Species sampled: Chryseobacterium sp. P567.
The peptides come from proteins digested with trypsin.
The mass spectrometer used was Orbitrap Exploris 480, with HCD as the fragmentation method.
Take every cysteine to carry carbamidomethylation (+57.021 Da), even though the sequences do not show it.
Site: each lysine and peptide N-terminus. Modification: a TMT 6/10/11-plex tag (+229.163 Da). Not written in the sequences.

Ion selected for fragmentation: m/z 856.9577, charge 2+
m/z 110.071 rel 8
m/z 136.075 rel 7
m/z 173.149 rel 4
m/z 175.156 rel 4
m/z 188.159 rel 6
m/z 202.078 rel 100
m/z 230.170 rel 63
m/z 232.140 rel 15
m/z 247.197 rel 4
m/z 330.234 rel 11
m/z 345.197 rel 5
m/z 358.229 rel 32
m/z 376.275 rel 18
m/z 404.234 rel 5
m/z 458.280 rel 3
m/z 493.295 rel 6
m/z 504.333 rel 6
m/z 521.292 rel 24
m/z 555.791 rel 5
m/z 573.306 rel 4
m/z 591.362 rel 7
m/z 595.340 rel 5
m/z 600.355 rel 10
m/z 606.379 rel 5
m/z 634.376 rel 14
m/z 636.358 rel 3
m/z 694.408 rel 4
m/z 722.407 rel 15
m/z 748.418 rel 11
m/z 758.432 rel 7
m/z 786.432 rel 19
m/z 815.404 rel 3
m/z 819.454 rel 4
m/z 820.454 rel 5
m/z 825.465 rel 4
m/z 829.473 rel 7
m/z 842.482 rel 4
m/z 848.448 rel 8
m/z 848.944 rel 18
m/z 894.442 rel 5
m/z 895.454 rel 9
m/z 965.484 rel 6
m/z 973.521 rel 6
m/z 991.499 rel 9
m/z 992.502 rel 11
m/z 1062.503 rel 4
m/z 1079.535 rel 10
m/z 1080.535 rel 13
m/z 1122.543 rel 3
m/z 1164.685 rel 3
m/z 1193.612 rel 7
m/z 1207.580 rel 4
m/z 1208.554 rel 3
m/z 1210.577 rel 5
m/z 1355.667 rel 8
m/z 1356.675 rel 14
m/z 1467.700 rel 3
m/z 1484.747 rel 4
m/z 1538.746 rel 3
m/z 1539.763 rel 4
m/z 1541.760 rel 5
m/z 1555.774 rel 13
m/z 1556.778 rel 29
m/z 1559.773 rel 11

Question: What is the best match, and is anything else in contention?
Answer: QYINAGDMSQK, almost certain, 99%

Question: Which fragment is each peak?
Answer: imm(Y) at 136.075, whole tag at 230.170, a1 at 330.234, b1 at 358.229, y1 at 376.275, a2 at 493.295, y2 at 504.333, b2 at 521.292, y3 at 591.362, a3 at 606.379, b3 at 634.376, y4 at 722.407, b4 at 748.418, b5 at 819.454, precursor-NH3(2+) at 848.448, y6 at 894.442, y7 at 965.484, b7 at 991.499, b7 isotope at 992.502, y8-NH3 at 1062.503, y8 at 1079.535, y8 isotope at 1080.535, b8 at 1122.543, y10 at 1355.667

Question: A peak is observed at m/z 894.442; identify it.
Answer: It is y6 at m/z 894.442: the last 6 residues (GDMSQK), charge 1+.

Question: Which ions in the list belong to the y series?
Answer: y1, y2, y3, y4, y6, y7, y8 and y10.